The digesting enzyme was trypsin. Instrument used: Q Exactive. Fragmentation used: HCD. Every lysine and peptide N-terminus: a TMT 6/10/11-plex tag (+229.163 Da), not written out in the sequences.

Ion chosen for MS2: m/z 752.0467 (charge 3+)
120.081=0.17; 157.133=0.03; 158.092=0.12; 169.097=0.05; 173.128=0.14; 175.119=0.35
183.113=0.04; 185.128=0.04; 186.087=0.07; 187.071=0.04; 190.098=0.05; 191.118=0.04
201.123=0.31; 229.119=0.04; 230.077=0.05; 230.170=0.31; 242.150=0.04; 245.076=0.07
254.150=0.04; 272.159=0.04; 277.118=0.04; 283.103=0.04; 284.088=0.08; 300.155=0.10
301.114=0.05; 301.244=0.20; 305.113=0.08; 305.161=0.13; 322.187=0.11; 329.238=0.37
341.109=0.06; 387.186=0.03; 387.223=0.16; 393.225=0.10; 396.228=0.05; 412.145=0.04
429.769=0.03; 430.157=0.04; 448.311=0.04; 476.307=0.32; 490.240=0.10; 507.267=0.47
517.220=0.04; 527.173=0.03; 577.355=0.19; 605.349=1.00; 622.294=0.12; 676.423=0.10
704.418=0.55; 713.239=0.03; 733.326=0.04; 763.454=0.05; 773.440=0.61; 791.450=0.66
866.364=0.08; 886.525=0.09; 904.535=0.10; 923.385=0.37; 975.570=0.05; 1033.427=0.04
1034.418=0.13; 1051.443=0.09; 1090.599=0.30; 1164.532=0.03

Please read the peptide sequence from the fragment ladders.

With a charge of 3+, the precursor at m/z 752.0467 amounts to 2253.118 Da as a neutral molecule.

y series (read from the C-terminus; start 19.018, water plus a proton):
y1 175.119: +156.101 = R
y2 322.187: +147.068 = F
y3 393.225: +71.038 = A
y4 507.267: +114.042 = N
y5 622.294: +115.027 = D
y7 866.364: +244.070 = possibly D + E, or M(+15.99) + P (order not shown)
y8 923.385: +57.021 = G
y9 1051.443: +128.058 = Q
y10 1164.532: +113.089 = L/I
Step from the last y ion to MH+: 1089.59 = an unresolved gap

b ladder, read from the N-terminal end, beginning with a proton (1.007):
b1 329.238: +328.231 = V with the terminal +229.16
b2 476.307: +147.069 = F
b3 605.349: +129.042 = E
b4 704.418: +99.069 = V
b5 791.450: +87.032 = S
b6 904.535: +113.085 = L/I
b7 975.570: +71.035 = A
b8 1090.599: +115.029 = D

Reading, N- to C-terminus: VFEVSLADLQG<244.070>DNAFR (unresolved stretches are given as masses). Mass does not tell L from I, so L stands for either.

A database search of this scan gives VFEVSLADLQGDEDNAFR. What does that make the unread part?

244.070 Da is DE, whose residues add up to 244.070.
Calculated mass 2253.112 Da; observed 2253.118 Da.

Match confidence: 99%
Assignments:
b3 605.349
b5 791.450
b5-H2O 773.440
b4 704.418
y4 507.267
b1 329.238
y8 923.385
y1 175.119
b2 476.307
cleaved tag 230.170
internal-SL 201.123
b8 1090.599
a1 301.244
a3 577.355
imm. F 120.081
internal-SL-CO 173.128
y2-NH3 305.161
y9-NH3 1034.418
y5 622.294
y1-NH3 158.092
y2 322.187
internal-LAD 300.155
y4-NH3 490.240
a4 676.423
b6 904.535
y3 393.225
b6-H2O 886.525
y9 1051.443
y7 866.364
internal-QG 186.087
internal-DE 245.076
internal-QGD 301.114
a5 763.454
internal-DN 230.077
b7 975.570
internal-SLA-H2O 254.150
internal-LQ 242.150
a2 448.311
internal-LA 185.128
internal-SL-H2O 183.113
y6-H2O 733.326
internal-QGDE 430.157
y9-H2O 1033.427
internal-AD 187.071
internal-EV 229.119
internal-FE 277.118
internal-SLA 272.159
y9-H2O 2+ 517.220
internal-SLAD 387.186
internal-LA-CO 157.133
y10 1164.532